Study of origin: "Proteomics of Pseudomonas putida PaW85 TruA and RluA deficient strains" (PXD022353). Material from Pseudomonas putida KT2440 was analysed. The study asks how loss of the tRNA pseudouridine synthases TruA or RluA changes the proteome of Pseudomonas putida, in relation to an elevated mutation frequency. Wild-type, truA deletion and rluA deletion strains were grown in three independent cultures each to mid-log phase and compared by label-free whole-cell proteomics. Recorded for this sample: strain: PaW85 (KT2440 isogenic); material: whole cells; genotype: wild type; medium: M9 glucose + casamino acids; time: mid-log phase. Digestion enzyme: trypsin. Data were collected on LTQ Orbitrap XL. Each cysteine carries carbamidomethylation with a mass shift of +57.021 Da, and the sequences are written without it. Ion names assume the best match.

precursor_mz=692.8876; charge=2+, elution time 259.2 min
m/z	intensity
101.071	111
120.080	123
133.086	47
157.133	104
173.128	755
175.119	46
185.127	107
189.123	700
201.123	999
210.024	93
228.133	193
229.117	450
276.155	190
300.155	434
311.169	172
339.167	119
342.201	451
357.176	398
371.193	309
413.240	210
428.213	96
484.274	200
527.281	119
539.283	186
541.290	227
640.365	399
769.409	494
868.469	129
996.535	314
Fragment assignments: 189.123 is y2; 276.155 is y3; 229.117 is b2; 342.201 is b3; 413.240 is b4; 484.274 is b5; 541.290 is b6; 640.365 is b7; 769.409 is b8; 868.469 is b9; 996.535 is b10; 201.123 is a2; 157.133 is internal-LA-28; 185.127 is internal-LA; 228.133 is internal-VQ; 300.155 is internal-DLA; 339.167 is internal-EVQ-18; 357.176 is internal-EVQ; 371.193 is internal-DLAA; 101.071 is immonium Q
Potential peptides: {"LDLAAGVEVQISLG": 0.99}
Modifications: none
Elemental formula: C61H105N15O21
Cleavages seen: 11 of 13
Protein: Small ribosomal subunit protein uS10 (rpsJ, Q88QN6)
Measured neutral mass: 1383.761 Da
Order not fixed by the main ion series: L1-D2, L13-G14